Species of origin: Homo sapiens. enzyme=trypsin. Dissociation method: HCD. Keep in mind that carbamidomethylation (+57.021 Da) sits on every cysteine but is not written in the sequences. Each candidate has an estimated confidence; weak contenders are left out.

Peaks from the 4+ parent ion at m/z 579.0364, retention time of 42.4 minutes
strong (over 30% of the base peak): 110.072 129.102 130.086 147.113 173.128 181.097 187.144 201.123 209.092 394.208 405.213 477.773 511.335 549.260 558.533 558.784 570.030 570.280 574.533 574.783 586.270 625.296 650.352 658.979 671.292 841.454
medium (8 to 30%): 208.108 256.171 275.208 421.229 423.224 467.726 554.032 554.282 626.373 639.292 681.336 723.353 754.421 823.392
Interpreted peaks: 147.113: y1, 275.208: y2, 511.335: y4, 256.171: y4²⁺, 754.421: y6, 841.454: y7, 421.229: y7²⁺, 477.773: y8²⁺, 681.336: y11²⁺, 823.392: y13²⁺, 549.260: y13³⁺, 625.296: y15³⁺, 658.979: y16³⁺, 129.102: y1-H2O, 130.086: y1-NH3, 208.108: b2-H2O, 209.092: b2-NH3, 423.224: b4-NH3, 650.352: b6-H2O, 394.208: b7-H2O²⁺, 467.726: b8-H2O²⁺, 671.292: b11-H2O²⁺, 574.533: precursor-H2O⁴⁺, 574.783: precursor-NH3⁴⁺, 173.128: int(TV-CO), 201.123: int(TV), 110.072: immonium H
What it could be:
* QPLTVEHM[Oxidation]YEDISQDHVKK, 0.99
Molecular formula: C100H157N27O34S
Calculated monoisotopic mass: 2312.1107 Da
Organism: Homo sapiens
Residues the ladder does not order: Q1-L3, V5-E6, H7-M8, Y9-D11, Q14-D15, H16-V17